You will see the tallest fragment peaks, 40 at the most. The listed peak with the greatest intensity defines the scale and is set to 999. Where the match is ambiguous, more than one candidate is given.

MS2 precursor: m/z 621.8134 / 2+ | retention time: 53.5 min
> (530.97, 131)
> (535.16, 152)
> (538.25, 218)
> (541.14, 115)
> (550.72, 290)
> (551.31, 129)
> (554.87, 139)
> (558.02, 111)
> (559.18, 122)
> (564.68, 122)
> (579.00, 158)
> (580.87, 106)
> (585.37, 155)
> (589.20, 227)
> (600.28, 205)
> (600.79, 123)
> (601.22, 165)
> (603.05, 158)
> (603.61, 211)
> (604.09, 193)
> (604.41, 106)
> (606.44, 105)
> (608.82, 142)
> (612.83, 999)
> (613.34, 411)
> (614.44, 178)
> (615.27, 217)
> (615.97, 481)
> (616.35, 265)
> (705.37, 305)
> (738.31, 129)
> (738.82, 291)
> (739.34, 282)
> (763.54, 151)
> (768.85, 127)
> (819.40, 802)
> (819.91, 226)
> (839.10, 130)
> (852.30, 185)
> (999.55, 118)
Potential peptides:
  AATFFGCIGIDK | 0.60
Observed mass: 1241.612 Da
Explained peaks:
mz,ion
538.25,b5
612.83,prec-H2O²⁺
705.37,y7
852.30,y8
999.55,y9

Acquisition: Source species: Mus musculus. Conditions of this sample: material: retina. Enzymatic digestion was performed using trypsin. These are CID spectra acquired on Orbitrap Eclipse. The fragment scans are low resolution (about ±0.5 m/z).